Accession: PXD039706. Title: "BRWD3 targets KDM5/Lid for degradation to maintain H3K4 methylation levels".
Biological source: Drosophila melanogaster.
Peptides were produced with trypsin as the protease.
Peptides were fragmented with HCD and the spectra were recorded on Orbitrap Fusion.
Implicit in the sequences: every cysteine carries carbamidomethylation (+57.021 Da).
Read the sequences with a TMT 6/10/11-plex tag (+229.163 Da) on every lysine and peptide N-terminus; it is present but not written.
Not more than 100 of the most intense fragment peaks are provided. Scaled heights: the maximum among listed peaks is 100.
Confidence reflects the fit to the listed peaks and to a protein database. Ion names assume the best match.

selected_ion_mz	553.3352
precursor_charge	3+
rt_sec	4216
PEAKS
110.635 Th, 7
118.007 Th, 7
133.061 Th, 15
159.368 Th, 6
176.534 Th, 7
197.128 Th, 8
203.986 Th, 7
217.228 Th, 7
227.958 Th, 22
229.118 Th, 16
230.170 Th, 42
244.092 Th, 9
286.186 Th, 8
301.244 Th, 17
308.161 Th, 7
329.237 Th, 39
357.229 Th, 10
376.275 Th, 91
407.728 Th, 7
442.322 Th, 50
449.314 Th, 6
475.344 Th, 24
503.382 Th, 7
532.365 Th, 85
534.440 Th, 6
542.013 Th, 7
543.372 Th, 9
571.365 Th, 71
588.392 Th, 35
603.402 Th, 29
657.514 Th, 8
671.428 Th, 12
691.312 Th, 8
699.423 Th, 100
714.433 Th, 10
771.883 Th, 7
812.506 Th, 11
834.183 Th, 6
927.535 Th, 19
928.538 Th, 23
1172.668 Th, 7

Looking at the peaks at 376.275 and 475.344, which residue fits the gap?
Observed 99.069, residue mass 99.068, matched to valine (V).

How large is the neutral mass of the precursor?
A neutral mass of 1656.984 Da follows from (m/z − 1.00728) × 3.

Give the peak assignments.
{"y1 +K": 376.275, "y2 +V": 475.344, "y3 +G": 532.365, "y4 +A": 603.402, "b1 +V": 329.237, "b2 +L": 442.322, "b3 +E": 571.365, "b4 +Q": 699.423, "b5 +L": 812.506, "b6 +D": 927.535, "y5-NH3": 714.433, "a1": 301.244, "a3": 543.372, "a4": 671.428, "internal LD": 229.118, "internal DQ": 244.092, "intact tag": 230.170}

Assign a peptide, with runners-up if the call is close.
VLEQLDQAGVK
Chance of being right: 99%

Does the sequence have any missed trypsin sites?
It has none.

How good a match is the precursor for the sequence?
Against the calculated m/z of 553.3345, the error is +1.3 ppm.

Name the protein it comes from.
FI20132p1 (CG15740-RB, I0C0M4), residues 895 to 905 (other genes whose proteins hold it: 1).

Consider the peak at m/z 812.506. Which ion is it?
At m/z 812.506 the ion is b5, which denotes the first 5 residues (VLEQL), charge 1+.